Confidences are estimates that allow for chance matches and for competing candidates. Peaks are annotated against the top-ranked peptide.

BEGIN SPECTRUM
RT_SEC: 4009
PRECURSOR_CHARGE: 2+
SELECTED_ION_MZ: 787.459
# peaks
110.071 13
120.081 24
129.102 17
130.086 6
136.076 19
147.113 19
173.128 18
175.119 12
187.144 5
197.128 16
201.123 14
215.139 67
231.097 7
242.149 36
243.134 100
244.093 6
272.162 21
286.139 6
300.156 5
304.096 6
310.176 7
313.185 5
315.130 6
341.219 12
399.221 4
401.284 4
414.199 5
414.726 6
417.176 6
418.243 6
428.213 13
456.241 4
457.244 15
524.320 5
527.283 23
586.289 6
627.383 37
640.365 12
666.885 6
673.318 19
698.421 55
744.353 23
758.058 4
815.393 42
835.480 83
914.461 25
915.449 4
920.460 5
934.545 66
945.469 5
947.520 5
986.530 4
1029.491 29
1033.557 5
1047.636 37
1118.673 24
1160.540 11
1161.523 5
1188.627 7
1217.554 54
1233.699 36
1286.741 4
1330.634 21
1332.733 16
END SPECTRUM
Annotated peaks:
ion	m/z
y1	175.119
y3	401.284
y5	627.383
y6	698.421
y7	835.480
y7^2+	418.243
y8	934.545
y9	1047.636
y9^2+	524.320
y10	1118.673
y11	1233.699
y12^2+	666.885
b3	242.149
b4	341.219
b5	456.241
b6	527.283
b7	640.365
b10	947.520
int. VDA	286.139
int. DAI	300.156
int. AIVD	399.221
Imm-H	110.071
Rank 1: GAIVDAIVHAPELIR [0.99]
Mods: none | Elemental formula: C71H120N20O20 | Backbone bonds with an ion: 10 of 14 | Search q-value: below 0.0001 | From protein: GH01576p (msk, Q86NK4) | Location: 95-109 | Neutral mass: 1572.903 Da
Apparently also in the isolation window: IEIGMDVAASEFYK, 2+, precursor 786.89. Ions: y1 147.113, b2 243.134, y2 310.176, y3 457.244, y4 586.289, y5 673.318, y6 744.353, y7 815.393, y8 914.461, y9 1029.491, y11 1217.554, y12 1330.634

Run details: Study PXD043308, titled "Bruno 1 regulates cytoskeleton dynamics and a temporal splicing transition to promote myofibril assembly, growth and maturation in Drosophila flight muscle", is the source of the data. The biological source of the sample is Drosophila melanogaster. Recorded for this sample: material: flight muscle. Protease used: trypsin. The fragmentation method was HCD, and the measurements were made on Q Exactive HF.